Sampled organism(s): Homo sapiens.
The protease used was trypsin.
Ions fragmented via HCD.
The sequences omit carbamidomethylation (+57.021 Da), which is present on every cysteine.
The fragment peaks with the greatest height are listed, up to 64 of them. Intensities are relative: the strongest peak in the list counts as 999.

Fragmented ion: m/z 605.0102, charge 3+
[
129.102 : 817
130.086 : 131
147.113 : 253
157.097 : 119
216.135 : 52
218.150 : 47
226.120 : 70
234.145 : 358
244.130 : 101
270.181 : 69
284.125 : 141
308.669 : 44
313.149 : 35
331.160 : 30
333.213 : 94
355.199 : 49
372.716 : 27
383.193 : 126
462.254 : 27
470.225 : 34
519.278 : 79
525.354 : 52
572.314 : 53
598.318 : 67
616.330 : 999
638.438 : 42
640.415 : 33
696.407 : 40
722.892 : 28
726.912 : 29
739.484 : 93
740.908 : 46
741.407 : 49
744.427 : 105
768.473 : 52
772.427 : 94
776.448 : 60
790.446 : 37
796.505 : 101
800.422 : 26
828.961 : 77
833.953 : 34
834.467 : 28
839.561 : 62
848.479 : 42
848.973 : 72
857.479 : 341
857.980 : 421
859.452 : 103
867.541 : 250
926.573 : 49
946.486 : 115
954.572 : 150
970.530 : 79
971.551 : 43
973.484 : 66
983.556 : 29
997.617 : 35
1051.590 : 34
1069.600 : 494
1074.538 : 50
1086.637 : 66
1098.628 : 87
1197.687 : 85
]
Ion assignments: a2+ at 129.102, y1-NH3+ at 130.086, y1+ at 147.113, b2+ at 157.097, y2-H2O+ at 216.135, y2+ at 234.145, internal-DK at 244.130, b3+ at 270.181, internal-PGE at 284.125, y6++ at 308.669, internal-SDK-H2O at 313.149, internal-SDK at 331.160, y3+ at 333.213, y7++ at 372.716, internal-PGEV at 383.193, y4+ at 462.254, internal-PGEVS at 470.225, y5+ at 519.278, b5+ at 525.354, y6-H2O+ at 598.318, y6+ at 616.330, b6+ at 638.438, y14++ at 722.892, b7+ at 739.484, b15++ at 740.908, b15++ isotope at 741.407, y7+ at 744.427, y15++ at 772.427, b16++ at 790.446, b8+ at 796.505, y16++ at 828.961, b17++ at 833.953, y17-H2O++ at 848.479, y17-NH3++ at 848.973, y17++ at 857.479, y17++ isotope at 857.980, y8+ at 859.452, b9+ at 867.541, a10+ at 926.573, y9+ at 946.486, b10+ at 954.572, b11-H2O+ at 1051.590, b11+ at 1069.600, y11+ at 1074.538, b12+ at 1197.687
Call: VGIVRLTGASDKPGEVSK - 99%
Molecular formula: C78H137N23O26
Theoretical neutral mass: 1812.0105 Da
Precursor error: -1.0 ppm
Backbone bonds with an ion: 17 of 17
Protein match: Gamma-butyrobetaine dioxygenase (BBOX1, O75936)
Organism: Homo sapiens
Precursor neutral mass: 1812.009 Da
Stretches of unproven order: none